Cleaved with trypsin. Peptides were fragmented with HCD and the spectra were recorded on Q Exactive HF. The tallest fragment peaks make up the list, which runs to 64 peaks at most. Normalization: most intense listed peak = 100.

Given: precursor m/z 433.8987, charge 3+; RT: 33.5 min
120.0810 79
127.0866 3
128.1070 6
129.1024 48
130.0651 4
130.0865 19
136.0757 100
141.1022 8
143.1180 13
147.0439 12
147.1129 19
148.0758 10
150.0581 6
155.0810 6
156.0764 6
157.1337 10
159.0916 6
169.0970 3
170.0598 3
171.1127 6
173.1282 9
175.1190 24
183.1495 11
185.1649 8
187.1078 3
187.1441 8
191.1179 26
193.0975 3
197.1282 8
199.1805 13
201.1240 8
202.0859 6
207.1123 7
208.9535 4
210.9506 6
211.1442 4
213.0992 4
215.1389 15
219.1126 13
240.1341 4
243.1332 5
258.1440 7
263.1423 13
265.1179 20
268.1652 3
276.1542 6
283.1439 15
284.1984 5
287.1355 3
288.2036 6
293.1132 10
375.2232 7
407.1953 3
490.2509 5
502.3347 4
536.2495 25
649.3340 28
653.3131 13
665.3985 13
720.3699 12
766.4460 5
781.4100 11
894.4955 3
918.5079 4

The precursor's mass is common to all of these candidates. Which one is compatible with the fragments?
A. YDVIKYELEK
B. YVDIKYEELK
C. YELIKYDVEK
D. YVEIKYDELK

Choice C, YELIKYDVEK. Matched b and y ions per candidate: 2 for A, 2 for B, 8 for C and 2 for D.

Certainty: 99%
Marked peaks:
y1-H2O 129.10
y1-NH3 130.09
immonium Y 136.08
y1 147.11
y2-H2O 258.14
a2 265.12
y2 276.15
b2 293.11
y3 375.22
int KYD 407.20
y4 490.25
y5 653.31
y6 781.41
y7 894.50